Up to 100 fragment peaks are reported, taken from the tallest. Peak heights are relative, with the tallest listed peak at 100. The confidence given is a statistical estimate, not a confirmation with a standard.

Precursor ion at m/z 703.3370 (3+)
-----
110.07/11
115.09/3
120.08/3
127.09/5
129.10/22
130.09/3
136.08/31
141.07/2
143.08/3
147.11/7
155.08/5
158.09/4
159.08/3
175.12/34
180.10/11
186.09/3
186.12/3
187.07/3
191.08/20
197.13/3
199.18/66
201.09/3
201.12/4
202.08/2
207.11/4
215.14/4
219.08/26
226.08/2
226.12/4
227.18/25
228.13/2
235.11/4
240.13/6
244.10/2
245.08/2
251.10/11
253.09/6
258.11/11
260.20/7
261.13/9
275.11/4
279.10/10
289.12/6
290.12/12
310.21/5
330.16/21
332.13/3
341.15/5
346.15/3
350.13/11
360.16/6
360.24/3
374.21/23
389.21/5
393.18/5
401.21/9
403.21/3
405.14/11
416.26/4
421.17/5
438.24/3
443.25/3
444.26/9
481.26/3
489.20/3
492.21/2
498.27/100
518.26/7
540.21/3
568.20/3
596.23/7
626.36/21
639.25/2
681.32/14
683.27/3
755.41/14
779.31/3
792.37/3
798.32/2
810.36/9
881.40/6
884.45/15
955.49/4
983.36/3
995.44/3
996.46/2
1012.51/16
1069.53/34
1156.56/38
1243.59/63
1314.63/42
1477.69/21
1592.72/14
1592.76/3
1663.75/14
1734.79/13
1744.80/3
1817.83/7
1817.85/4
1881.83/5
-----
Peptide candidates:
- LIM[+15.9949]AADYASSGGAEEKPPER: 0.99
Calculated mass: 2106.9892 Da; Share of listed intensity explained: 73%; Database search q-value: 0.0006; Neutral mass: 2106.989 Da; Residues whose order the peaks leave open: P18-E19
Fragment ions: 175.12 (y1); 401.21 (y3); 498.27 (y4); 626.36 (y5); 755.41 (y6); 884.45 (y7); 955.49 (y8); 1012.51 (y9); 1069.53 (y10); 1156.56 (y11); 1243.59 (y12); 1314.63 (y13); 1477.69 (y14); 1592.72 (y15); 1663.75 (y16); 1734.79 (y17); 1881.83 (y18); 227.18 (b2); 374.21 (b3); 158.09 (y1-17); 1817.83 (y18-64); 310.21 (b3-64); 199.18 (a2); 115.09 (internal-AA-28); 141.07 (internal-AS-18); 143.08 (internal-AA); 159.08 (internal-AS); 186.09 (internal-GGA); 187.07 (internal-AD); 191.08 (internal-M[+15.9949]A-28); 201.09 (internal-AE); 202.08 (internal-SGG); 207.11 (internal-YA-28); 219.08 (internal-M[+15.9949]A); 235.11 (internal-YA); 251.10 (internal-DY-28); 258.11 (internal-AAD); 261.13 (internal-IM[+15.9949]); 279.10 (internal-DY); 290.12 (internal-M[+15.9949]AA); 350.13 (internal-ADY); 403.21 (internal-IM[+15.9949]AA); 405.14 (internal-M[+15.9949]AAD); 421.17 (internal-AADY); 136.08 (Y immonium)

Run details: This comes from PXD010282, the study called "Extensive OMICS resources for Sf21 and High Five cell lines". Species in the dataset: Spodoptera frugiperda and Trichoplusia ni. Sample conditions: strain: Sf21; material: cells; extract: tryptic peptides, high pH reversed-phase prefractionated; method: MaxQuant Andromeda peak list, HCD FTMS. Digest: trypsin. The software merged each recognised isotope cluster into one peak at charge 1.